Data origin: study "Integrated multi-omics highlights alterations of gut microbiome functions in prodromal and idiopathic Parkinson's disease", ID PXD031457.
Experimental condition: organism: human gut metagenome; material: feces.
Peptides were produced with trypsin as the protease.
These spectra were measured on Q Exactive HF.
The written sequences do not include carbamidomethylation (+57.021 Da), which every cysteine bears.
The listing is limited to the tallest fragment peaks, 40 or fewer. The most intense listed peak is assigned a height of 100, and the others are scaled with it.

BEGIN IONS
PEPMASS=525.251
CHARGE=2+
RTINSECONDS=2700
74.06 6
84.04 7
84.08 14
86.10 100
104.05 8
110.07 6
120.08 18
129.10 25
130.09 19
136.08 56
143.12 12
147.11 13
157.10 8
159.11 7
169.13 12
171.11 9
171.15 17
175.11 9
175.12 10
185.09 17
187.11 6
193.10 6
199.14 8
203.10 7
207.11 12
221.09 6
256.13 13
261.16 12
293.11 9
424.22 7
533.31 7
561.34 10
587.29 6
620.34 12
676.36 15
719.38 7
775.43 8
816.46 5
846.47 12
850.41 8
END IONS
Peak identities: y1 +K = 147.11; y2 +N = 261.16; y3 +Y = 424.22; y4 +Y = 587.29; b2 +LG = 171.11; y1-H2O = 129.10; y1-NH3 = 130.09; a2 = 143.12; GY-CO internal = 193.10; GY internal = 221.09; YE internal = 293.11; immonium E-H2O = 84.04; immonium K-NH3 = 84.08; immonium L/I = 86.10; immonium Y = 136.08
Ranked matches:
#1 LGYEYYNK: 98%
Monoisotopic mass: 1048.4866 Da
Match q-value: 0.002
Precursor neutral mass: 1048.487 Da
Order not fixed by the main ion series: L1-G2, Y3-E4